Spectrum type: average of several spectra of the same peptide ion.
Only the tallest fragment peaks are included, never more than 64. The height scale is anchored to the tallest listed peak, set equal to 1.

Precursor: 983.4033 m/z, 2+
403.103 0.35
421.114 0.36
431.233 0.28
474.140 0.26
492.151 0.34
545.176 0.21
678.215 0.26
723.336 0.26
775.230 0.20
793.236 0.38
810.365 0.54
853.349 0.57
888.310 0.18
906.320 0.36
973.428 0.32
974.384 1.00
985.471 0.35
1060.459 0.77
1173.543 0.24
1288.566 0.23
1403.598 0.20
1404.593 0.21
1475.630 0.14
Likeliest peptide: EMC(cam)AADDISYSYEHFK, probability 99%
Mods: carbamidomethylation on C3
Chemical formula: C85H120N20O30S2
Cleavages seen: 11 of 15
Order not shown by the fragments: E1-M2, Y12-E13, H14-K16
What each peak is: y3 at 431.233 | y5 at 723.336 | y6 at 810.365 | y7 at 973.428 | y8 at 1060.459 | y9 at 1173.543 | y10 at 1288.566 | y11 at 1403.598 | y14^2+ at 853.349 | b3 at 421.114 | b4 at 492.151 | b6 at 678.215 | b7 at 793.236 | b8 at 906.320 | b3-18 at 403.103 | b4-18 at 474.140 | b5-18 at 545.176 | b7-18 at 775.230 | b8-18 at 888.310 | prec-18^2+ at 974.384 | y11 13C at 1404.593

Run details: This one is from Zea mays. The technique used to fragment the peptides was CID.